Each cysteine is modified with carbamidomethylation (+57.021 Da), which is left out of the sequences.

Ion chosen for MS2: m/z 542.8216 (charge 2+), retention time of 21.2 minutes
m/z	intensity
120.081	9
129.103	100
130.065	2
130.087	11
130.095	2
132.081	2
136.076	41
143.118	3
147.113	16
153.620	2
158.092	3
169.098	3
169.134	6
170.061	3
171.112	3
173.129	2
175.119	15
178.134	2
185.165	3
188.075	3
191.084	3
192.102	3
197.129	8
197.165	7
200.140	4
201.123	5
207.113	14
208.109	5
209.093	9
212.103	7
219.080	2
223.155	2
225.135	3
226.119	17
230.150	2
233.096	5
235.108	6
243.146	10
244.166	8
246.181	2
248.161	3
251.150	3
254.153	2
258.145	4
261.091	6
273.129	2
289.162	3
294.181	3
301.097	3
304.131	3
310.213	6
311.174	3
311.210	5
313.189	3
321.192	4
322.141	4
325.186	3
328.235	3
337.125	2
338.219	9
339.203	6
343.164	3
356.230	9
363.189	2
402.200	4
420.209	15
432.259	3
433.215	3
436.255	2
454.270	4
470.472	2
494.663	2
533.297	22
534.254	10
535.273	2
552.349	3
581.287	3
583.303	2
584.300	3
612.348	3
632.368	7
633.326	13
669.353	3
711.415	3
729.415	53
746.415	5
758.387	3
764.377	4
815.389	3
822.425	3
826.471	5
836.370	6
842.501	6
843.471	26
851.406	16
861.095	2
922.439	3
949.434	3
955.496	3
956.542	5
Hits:
1. KNIPVIGSEK 0.99
Mods: none
Error: -0.1 ppm
Intensity explained: 46%
Bonds covered: 8 of 9
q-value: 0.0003
Neutral mass: 1083.629 Da
Order not shown by the fragments: S8-E9
Peak labels: y1-H2O at 129.103 | y1-NH3 at 130.087 | y1 at 147.113 | b2-H2O at 225.135 | b2-NH3 at 226.119 | b2 at 243.146 | y2-H2O at 258.145 | IPV internal at 310.213 | NIP internal at 325.186 | a3 at 328.235 | b3-H2O at 338.219 | b3-NH3 at 339.203 | b3 at 356.230 | y3 at 363.189 | y4-H2O at 402.200 | y4 at 420.209 | b4-NH3 at 436.255 | PVIGS internal at 454.270 | y5 at 533.297 | b5 at 552.349 | y6 at 632.368 | y7 at 729.415 | y8 at 842.501 | y9 at 956.542
Likely interfering peptide: YASMVTSGNR/2 at m/z 543.26, with y1 at 175.119 | b2 at 235.108 | y2 at 289.162 | b3 at 322.141 | y4 at 433.215 | y7 at 764.377 | y8 at 851.406 | y9 at 922.439

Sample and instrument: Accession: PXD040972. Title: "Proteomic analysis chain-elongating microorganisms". The sample: organism: Clostridium kluyveri-dominated enrichment culture; material: cell pellet; medium: mineral medium. Protease used: trypsin. Fragmentation: HCD; instrument: Q Exactive.